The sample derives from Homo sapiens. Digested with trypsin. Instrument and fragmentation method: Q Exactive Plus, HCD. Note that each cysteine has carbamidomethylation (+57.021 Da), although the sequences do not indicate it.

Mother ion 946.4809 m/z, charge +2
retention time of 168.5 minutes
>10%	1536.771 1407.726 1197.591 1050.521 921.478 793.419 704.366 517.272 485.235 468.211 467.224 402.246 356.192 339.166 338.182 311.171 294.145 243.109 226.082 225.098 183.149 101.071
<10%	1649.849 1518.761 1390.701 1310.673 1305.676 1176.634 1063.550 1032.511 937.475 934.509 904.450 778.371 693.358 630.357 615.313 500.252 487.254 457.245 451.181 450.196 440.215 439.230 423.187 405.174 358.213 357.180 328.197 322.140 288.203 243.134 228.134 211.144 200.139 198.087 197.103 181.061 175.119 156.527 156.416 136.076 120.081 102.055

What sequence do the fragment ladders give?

The neutral mass calculated from the precursor m/z 946.4809 and charge 2+ is 1890.947 Da.

y ladder from the C-terminus, baseline water + proton = 19.018:
y1 175.119: +156.101 = R
y2 288.203: +113.084 = L/I
y3 402.246: +114.043 = N
y4 517.272: +115.026 = possibly D
y5 630.357: +113.085 = L/I
y6 793.419: +163.062 = Y
y7 921.478: +128.059 = Q
y8 1050.521: +129.043 = E
y9 1197.591: +147.070 = F
y10 1310.673: +113.082 = L/I
y11 1407.726: +97.053 = P
y12 1536.771: +129.045 = E
y13 1649.849: +113.078 = L/I
Taking the last y ion from MH+ leaves 242.11 = a gap that fits N + Q (order open)

b series, reading in from the N-terminus, initial value a proton (1.007):
b2 243.109: +242.102 = a gap that fits N + Q (order open)
b3 356.192: +113.083 = L/I
b4 485.235: +129.043 = E

What the steps support is <gap 242.102>LEPLFEQYL<gap 115.026>NLR; they leave the rest open. L is written for L/I.

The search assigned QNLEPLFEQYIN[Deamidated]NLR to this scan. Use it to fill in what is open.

242.102: QN, 242.102 by calculation
115.026: N[Deamidated], 115.027 by calculation
Total: 1890.948 Da calculated, 1890.947 Da from the precursor.

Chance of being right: 0.98
Fragment annotation: 175.119 y1, 288.203 y2, 402.246 y3, 517.272 y4, 630.357 y5, 793.419 y6, 921.478 y7, 1050.521 y8, 1197.591 y9, 1310.673 y10, 1407.726 y11, 704.366 y11^2, 1536.771 y12, 1649.849 y13, 243.109 b2, 356.192 b3, 485.235 b4, 904.450 y7-NH3, 1032.511 y8-H2O, 1390.701 y11-NH3, 1518.761 y12-H2O, 225.098 b2-H2O, 226.082 b2-NH3, 338.182 b3-H2O, 339.166 b3-NH3, 467.224 b4-H2O, 468.211 b4-NH3, 101.071 a1, 328.197 a3, 937.475 precursor-H2O^2, 183.149 internal-PL-CO, 200.139 internal-NL-CO, 211.144 internal-PL, 228.134 internal-NL, 243.134 internal-LE, 358.213 internal-PLF, 405.174 internal-FEQ, 487.254 internal-EPLF, 615.313 internal-PLFEQ, 778.371 internal-PLFEQY, 102.055 E immonium, 120.081 F immonium, 136.076 Y immonium